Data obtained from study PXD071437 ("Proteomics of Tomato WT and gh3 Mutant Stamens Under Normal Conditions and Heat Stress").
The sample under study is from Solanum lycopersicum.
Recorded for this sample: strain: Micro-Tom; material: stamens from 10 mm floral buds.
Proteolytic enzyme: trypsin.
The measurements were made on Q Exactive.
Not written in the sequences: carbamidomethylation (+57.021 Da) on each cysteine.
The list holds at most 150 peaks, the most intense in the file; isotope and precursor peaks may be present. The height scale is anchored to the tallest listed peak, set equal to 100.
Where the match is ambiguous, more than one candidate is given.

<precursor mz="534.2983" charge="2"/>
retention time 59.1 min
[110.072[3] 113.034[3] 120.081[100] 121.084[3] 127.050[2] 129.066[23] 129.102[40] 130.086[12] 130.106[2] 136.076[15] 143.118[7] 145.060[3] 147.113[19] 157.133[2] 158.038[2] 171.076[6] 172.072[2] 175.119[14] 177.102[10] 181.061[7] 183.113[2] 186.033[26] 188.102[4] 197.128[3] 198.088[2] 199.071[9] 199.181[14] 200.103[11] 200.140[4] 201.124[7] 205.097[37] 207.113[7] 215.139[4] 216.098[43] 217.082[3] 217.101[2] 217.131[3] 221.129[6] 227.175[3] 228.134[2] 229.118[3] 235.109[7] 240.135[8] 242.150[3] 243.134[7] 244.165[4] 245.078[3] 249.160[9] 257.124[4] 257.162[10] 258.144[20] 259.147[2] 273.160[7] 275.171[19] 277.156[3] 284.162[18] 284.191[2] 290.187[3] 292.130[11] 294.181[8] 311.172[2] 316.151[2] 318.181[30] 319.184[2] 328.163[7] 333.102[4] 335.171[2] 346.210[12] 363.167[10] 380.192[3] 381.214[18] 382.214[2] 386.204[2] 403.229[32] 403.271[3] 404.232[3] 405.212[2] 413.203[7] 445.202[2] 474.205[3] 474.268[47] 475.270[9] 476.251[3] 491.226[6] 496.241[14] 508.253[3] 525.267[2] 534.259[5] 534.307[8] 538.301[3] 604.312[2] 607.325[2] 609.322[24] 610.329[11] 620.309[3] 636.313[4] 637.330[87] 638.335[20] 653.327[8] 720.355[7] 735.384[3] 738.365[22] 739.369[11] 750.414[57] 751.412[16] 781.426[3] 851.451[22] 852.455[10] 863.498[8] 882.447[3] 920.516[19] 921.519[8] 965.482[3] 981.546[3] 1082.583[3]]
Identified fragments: 120.081 [immonium F] | 121.084 [immonium F iso1] | 129.066 [AG internal] | 129.102 [y1-H2O] | 130.086 [y1-NH3] | 130.106 [y1-H2O iso1] | 136.076 [immonium Y] | 147.113 [y1] | 177.102 [a2] | 199.181 [II-CO internal] | 200.103 [AQ internal] | 205.097 [b2] | 207.113 [YA-CO internal] | 227.175 [II internal] | 235.109 [YA internal] | 249.160 [IY-CO internal] | 257.124 [GAQ internal] | 257.162 [y2-H2O] | 258.144 [y2-NH3] | 259.147 [y2-NH3 iso1] | 275.171 [y2] | 277.156 [IY internal] | 290.187 [a3] | 292.130 [YAG internal] | 318.181 [b3] | 319.184 [b3 iso1] | 328.163 [AGAQ internal] | 346.210 [y3] | 363.167 [YAGA internal] | 386.204 [y4-NH3] | 403.229 [y4] | 404.232 [y4 iso1] | 405.212 [IYAG internal] | 474.268 [y5] | 475.270 [y5 iso1] | 620.309 [y6-NH3] | 637.330 [y6] | 638.335 [y6 iso1] | 750.414 [y7] | 751.412 [y7 iso1] | 863.498 [y8] | 920.516 [y9] | 921.519 [y9 iso1]
Peptide candidates:
1. FGIIYAGAQK (0.99)
Mods: none
Molecular formula: C51H78N12O13
Calculated monoisotopic mass: 1066.5811 Da
Explained intensity: 62%
From protein: Phosphoserine aminotransferase (A0A3Q7F688)
Protein positions: 156-165
Organism: Solanum lycopersicum
Residues whose order the peaks leave open: none